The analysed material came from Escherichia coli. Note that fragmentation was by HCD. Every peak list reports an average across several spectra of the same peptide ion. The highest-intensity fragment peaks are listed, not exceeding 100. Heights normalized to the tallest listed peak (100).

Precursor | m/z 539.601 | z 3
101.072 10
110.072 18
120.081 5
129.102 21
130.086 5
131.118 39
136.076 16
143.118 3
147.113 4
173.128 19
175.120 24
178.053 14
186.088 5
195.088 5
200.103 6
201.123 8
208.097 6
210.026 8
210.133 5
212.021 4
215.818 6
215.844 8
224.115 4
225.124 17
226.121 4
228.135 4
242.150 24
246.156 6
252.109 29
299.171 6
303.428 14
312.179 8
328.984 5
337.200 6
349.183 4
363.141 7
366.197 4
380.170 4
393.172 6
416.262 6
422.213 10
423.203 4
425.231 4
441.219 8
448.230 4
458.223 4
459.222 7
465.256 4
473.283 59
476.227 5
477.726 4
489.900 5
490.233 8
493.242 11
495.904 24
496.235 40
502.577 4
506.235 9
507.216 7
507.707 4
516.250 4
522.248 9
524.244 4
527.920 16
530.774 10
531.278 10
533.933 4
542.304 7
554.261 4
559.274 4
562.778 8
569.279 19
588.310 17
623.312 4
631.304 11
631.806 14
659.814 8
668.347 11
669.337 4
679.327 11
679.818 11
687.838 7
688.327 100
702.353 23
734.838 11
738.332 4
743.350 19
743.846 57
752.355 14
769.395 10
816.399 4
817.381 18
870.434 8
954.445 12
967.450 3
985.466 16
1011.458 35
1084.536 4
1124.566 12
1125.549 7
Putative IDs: {"IQGGHLGHDNN[+0.9840]GGIAR": "99%"}
PTMs: deamidation on N11 | Chemical formula: C66H105N25O23 | Explained intensity: 52% | Taxon: Escherichia coli
Peak assignments: 175.120 = y1, 246.156 = y2, 416.262 = y4, 473.283 = y5, 588.310 = y6, 702.353 = y7, 817.381 = y8, 954.445 = y9, 477.726 = y9^2, 1011.458 = y10, 506.235 = y10^2, 562.778 = y11^2, 631.304 = y12^2, 659.814 = y13^2, 688.327 = y14^2, 459.222 = y14^3, 752.355 = y15^2, 242.150 = b2, 299.171 = b3, 458.223 = b9^2, 554.261 = y11-17^2, 679.327 = y14-18^2, 679.818 = y14-17^2, 743.350 = y15-18^2, 743.846 = y15-17^2, 225.124 = b2-17, 476.227 = b5-17, 186.088 = int(QG), 195.088 = int(GH), 228.135 = int(GGI), 252.109 = int(GGH), 380.170 = int(QGGH), 423.203 = int(LGHD), 101.072 = imm Q, 110.072 = imm H, 631.806 = y12^2 M+1